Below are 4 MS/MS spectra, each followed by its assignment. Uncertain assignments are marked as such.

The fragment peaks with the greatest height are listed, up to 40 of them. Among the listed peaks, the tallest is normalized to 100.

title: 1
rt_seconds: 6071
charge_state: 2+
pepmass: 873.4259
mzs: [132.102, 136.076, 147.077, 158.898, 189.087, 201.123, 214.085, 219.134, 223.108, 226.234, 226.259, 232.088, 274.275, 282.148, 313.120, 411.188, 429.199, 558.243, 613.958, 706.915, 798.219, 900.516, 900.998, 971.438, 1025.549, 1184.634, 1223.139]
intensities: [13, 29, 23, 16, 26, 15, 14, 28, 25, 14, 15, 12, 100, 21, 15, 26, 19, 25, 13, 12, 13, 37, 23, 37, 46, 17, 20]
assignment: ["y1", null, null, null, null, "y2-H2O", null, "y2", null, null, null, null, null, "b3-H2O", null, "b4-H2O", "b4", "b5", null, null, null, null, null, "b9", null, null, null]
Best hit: (+27.99)-AISEELDNALNDITSL (35%)

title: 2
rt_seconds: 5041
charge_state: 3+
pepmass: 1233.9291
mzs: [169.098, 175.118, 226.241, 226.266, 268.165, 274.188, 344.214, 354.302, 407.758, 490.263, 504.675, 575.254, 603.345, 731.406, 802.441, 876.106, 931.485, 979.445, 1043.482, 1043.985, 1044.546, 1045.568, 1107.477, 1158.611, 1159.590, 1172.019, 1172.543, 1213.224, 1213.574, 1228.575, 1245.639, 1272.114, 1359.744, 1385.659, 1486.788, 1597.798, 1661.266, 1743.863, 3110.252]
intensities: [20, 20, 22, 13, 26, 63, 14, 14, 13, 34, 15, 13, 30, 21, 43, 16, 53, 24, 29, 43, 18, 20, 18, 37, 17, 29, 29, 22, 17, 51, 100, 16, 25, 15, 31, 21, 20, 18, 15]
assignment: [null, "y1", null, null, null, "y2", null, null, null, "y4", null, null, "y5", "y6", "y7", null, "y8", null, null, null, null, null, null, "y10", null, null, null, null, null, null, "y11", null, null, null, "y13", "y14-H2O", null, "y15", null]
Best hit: SLEDTKN(+0.98)RYC(+57.02)GQLQM(+15.99)IQEQISNLEAQITDVR selected as M+2 (45%); else SLEDTKNRYC(+57.02)GQLQ(+0.98)M(+15.99)IQEQISNLEAQITDVR selected as M+2 (15%); else SLEDTKNRYC(+57.02)GQ(+0.98)LQM(+15.99)IQEQISNLEAQITDVR selected as M+2 (10%); else SLEDTKNRYC(+57.02)GQLQM(+15.99)IQEQISNLEAQITDVR selected as M+3 (10%)
The 1 Da shift has two readings: isotope or deamidation.

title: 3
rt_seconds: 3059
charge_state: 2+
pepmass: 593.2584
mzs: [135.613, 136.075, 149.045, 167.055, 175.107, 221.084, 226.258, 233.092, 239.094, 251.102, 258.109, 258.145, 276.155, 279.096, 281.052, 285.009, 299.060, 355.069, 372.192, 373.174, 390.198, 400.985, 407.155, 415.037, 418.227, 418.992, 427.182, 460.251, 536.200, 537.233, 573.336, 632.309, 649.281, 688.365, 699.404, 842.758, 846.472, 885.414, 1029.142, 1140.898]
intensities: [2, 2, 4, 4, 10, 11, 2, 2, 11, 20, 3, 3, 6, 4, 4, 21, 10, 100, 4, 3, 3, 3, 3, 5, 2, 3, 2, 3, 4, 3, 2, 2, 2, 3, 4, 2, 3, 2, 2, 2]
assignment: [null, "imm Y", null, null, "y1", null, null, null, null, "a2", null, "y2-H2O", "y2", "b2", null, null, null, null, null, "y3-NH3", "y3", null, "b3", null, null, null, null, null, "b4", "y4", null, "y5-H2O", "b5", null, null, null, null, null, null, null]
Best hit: DYQELM(+15.99)NTK(+27.99) (90%)
Source protein: Keratin, type II cytoskeletal 1 (KRT1, P04264) | Residues the ladder does not order: D1-Y2

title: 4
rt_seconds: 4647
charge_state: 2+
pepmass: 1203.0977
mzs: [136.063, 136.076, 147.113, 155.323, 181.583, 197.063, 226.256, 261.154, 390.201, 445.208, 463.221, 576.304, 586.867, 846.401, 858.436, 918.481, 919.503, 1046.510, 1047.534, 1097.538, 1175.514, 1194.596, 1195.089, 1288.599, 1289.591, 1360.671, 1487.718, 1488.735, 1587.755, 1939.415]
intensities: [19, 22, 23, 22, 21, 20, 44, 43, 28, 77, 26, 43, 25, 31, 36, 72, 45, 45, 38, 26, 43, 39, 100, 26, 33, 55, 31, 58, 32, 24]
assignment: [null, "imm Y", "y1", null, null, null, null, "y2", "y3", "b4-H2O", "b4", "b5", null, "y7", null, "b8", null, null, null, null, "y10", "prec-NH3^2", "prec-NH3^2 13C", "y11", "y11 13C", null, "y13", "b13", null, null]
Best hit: (+27.99)-LASYLDKVQALEEANNDLENK (85%)
Source protein: Keratin, type I cytoskeletal 9 (KRT9, P35527) | Residues the ladder does not order: L1-Y4, D6-V8, Q9-A10, N15-L18

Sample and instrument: The biological source of the sample is Homo sapiens. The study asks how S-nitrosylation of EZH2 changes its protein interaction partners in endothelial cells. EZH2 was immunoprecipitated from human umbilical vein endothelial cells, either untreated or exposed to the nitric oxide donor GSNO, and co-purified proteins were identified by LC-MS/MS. Enzyme used for proteolysis: trypsin. The instrument was Orbitrap Exploris 240, and the fragmentation method was HCD.